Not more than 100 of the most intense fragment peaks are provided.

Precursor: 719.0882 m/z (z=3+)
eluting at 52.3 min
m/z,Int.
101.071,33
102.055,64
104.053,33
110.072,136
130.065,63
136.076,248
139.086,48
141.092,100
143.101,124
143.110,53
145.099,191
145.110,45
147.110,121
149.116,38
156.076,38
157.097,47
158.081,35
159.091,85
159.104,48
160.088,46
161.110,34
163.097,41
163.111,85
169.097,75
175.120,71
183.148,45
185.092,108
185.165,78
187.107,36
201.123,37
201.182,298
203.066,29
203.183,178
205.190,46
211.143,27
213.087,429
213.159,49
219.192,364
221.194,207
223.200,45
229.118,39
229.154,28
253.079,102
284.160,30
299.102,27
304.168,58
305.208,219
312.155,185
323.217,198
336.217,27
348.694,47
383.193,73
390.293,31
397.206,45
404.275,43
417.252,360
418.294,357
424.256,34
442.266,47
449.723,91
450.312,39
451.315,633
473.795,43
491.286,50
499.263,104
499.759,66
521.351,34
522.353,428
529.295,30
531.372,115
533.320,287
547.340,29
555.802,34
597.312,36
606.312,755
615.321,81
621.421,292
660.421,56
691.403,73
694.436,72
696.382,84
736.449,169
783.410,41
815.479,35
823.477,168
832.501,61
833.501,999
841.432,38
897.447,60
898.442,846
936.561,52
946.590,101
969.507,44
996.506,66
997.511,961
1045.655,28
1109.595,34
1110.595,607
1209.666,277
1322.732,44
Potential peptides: {"[+304.2054]-IDYSDVIVIPDVAK[+304.2054]": 0.99}
Elemental formula: C85[13C]14H163N21[15N]2O29 | Theoretical neutral mass: 2154.2397 Da | Precursor mass error: +1.4 ppm | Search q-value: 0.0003 | Observed mass: 2154.243 Da
Peak assignments: [(136.076, "imm(Y)"), (183.148, "int(IP-CO)"), (185.092, "int(PD-CO)"), (185.165, "int(VI-CO)"), (203.066, "int(SD)"), (211.143, "int(IP)"), (213.087, "int(PD)"), (213.159, "int(VI)"), (312.155, "int(PDV)"), (383.193, "int(PDVA)"), (417.252, "y5²⁺"), (418.294, "b1"), (451.315, "y1"), (473.795, "y6²⁺"), (522.353, "y2"), (533.320, "b2"), (621.421, "y3"), (696.382, "b3"), (736.449, "y4"), (783.410, "b4"), (815.479, "y5-H2O"), (833.501, "y5"), (898.442, "b5"), (946.590, "y6"), (997.511, "b6"), (1045.655, "y7"), (1110.595, "b7"), (1209.666, "b8"), (1322.732, "b9")]

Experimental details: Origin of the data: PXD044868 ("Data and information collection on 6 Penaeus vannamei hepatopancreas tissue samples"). The sample comes from Penaeus vannamei. Sample details: material: hepatopancreas; treatment: white spot syndrome virus infection; time: 12 h post infection. Enzyme used for proteolysis: trypsin. The data come from Q Exactive HF.